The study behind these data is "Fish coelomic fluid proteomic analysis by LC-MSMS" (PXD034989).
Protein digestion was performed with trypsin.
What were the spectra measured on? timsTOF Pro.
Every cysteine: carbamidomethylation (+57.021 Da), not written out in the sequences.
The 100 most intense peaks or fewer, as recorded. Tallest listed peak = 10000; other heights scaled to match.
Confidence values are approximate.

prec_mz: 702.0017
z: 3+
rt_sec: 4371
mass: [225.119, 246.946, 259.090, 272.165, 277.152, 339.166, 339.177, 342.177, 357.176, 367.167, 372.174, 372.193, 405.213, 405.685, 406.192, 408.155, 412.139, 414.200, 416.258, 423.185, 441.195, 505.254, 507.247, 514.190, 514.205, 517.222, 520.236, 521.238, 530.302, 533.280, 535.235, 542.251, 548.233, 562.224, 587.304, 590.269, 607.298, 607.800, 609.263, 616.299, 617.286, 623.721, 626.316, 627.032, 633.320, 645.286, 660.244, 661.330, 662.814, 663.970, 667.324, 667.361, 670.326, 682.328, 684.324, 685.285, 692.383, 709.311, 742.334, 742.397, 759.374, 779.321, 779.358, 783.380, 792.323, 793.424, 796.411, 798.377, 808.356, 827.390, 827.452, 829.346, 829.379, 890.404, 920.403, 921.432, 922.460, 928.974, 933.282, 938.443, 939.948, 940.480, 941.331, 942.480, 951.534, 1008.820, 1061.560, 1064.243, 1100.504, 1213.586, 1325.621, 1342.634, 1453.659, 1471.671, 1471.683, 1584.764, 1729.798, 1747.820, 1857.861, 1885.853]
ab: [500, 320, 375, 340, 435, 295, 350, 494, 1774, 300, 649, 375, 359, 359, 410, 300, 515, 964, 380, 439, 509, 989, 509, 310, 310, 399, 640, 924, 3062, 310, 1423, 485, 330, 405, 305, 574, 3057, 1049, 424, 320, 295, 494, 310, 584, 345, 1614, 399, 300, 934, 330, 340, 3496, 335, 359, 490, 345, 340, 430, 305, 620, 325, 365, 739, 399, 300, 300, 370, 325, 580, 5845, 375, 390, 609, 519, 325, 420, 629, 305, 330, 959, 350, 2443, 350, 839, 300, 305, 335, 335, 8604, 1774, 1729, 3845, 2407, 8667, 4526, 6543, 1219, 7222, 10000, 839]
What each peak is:
416.258 → y3
530.302 → y4
667.361 → y5
827.390 → y6
414.200 → y6++
940.480 → y7
1100.504 → y8
1213.586 → y9
607.298 → y9++
1342.634 → y10
1471.683 → y11
1584.764 → y12
1747.820 → y13
938.443 → y14++
357.176 → b3
520.236 → b4
633.320 → b5
405.685 → y6-NH3++
662.814 → y10-H2O++
1453.659 → y11-H2O
1729.798 → y13-H2O
1857.861 → y14-H2O
339.166 → b3-H2O
616.299 → b5-NH3
259.090 → internal EE
277.152 → internal YL
372.174 → internal LEE
405.213 → internal LQY
406.192 → internal YLE
412.139 → internal CHN
535.235 → internal YLEE
607.800 → y9++ M+1
Putative peptide: DLQYLEELCLCHNQIR
Conf.: 99%
Modifications: only the fixed ones
Elemental formula: C89H142N26O29S2
Matched intensity: 66%
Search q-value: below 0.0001